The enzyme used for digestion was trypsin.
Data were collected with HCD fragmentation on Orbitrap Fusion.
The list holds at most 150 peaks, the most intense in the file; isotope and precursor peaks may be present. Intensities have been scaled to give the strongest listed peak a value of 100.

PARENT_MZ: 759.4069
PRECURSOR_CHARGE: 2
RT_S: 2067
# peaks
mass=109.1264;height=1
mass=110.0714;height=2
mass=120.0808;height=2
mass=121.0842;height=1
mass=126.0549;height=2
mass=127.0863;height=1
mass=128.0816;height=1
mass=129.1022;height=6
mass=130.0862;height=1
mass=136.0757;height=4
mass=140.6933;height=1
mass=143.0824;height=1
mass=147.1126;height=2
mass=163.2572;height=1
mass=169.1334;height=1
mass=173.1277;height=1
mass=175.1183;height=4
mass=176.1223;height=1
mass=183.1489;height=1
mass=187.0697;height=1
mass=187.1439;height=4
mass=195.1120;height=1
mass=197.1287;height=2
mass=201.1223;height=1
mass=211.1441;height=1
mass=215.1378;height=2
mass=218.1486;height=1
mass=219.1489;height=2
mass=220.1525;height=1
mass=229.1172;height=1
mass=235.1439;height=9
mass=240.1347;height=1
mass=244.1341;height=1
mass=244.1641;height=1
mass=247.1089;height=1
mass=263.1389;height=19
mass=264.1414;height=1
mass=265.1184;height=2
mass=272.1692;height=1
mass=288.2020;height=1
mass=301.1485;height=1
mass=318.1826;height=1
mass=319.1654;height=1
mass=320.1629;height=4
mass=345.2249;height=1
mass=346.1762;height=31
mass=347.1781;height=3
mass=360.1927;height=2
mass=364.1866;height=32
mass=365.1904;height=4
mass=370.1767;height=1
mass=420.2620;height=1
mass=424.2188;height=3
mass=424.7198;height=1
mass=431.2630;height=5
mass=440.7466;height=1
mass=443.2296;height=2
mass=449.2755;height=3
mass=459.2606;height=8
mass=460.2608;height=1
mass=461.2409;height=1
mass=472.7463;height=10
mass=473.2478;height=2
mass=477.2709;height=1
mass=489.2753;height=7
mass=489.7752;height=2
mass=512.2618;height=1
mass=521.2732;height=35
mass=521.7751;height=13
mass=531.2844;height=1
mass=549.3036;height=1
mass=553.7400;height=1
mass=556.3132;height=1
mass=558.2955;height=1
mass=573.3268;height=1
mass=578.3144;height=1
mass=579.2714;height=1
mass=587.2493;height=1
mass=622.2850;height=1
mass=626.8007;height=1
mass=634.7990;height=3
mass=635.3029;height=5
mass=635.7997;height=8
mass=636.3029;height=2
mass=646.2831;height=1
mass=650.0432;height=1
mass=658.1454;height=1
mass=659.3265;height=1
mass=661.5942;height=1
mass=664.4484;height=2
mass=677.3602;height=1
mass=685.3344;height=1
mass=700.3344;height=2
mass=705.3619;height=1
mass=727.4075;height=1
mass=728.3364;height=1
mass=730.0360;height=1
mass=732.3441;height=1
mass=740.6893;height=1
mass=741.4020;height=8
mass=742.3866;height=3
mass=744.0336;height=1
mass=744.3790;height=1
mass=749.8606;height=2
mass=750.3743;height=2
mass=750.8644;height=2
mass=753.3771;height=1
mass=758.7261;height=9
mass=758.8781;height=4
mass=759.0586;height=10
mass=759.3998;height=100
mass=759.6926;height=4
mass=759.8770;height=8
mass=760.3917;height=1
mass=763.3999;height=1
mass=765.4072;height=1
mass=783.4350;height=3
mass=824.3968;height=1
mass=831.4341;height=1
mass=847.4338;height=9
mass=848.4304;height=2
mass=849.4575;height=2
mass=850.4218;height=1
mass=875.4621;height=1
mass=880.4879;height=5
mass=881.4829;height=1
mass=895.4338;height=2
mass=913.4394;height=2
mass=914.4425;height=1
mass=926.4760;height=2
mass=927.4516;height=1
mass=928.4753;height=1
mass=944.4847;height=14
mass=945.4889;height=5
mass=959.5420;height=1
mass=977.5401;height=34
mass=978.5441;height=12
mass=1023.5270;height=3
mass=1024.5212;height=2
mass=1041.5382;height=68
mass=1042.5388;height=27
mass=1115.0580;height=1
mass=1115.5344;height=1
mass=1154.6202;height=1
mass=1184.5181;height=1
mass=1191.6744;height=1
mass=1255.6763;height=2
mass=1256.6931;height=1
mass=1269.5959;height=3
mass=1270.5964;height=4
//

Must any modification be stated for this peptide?
Yes, namely oxidation on M11.

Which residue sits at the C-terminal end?
Residue: lysine (K).

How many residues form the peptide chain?
Length: 13 residues.

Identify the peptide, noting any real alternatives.
VYTIPPPKEQM(+15.99)AK - secure, 99%

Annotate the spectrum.
y1-H2O (129.1022) | y1-NH3 (130.0862) | immonium Y (136.0757) | y1 (147.1126) | int(IP-CO) (183.1489) | int(TI-CO) (187.1439) | int(PP) (195.1120) | int(TI-H2O) (197.1287) | y2-NH3 (201.1223) | int(IP) (211.1441) | int(TI) (215.1378) | y2 (218.1486) | a2 (235.1439) | int(YT-H2O) (247.1089) | b2 (263.1389) | b2 13C (264.1414) | int(YT) (265.1184) | b3-H2O (346.1762) | b3-H2O 13C (347.1781) | b3 (364.1866) | b3 13C (365.1904) | int(PPPK) (420.2620) | y7²⁺ (424.2188) | y7²⁺ 13C (424.7198) | y8-CH4SO²⁺ (440.7466) | a4 (449.2755) | b4-H2O (459.2606) | b4-H2O 13C (460.2608) | y8²⁺ (472.7463) | y8²⁺ 13C (473.2478) | b4 (477.2709) | y9-CH4SO²⁺ (489.2753) | y9-CH4SO²⁺ 13C (489.7752) | y9²⁺ (521.2732) | y9²⁺ 13C (521.7751) | int(PPPKE) (549.3036) | b5-H2O (556.3132) | y5 (622.2850) | int(PPPKEQ) (677.3602) | parent-CH4SO²⁺ (727.4075) | y6 (750.3743) | parent²⁺ (759.3998) | y7-CH4SO (783.4350) | y7 (847.4338) | y7 13C (848.4304) | y8-CH4SO (880.4879) | y8-H2O (926.4760) | y8-NH3 (927.4516) | y8 (944.4847) | y8 13C (945.4889) | y9-CH4SO (977.5401) | y9-CH4SO 13C (978.5441) | y9-H2O (1023.5270) | y9-H2O 13C (1024.5212) | y9 (1041.5382) | y9 13C (1042.5388) | y10 (1154.6202) | y11-CH4SO (1191.6744) | y11 (1255.6763)

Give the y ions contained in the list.
y1, y2, y5, y6, y7, y8, y9, y10 and y11.

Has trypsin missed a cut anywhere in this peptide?
Yes, 1: after K8.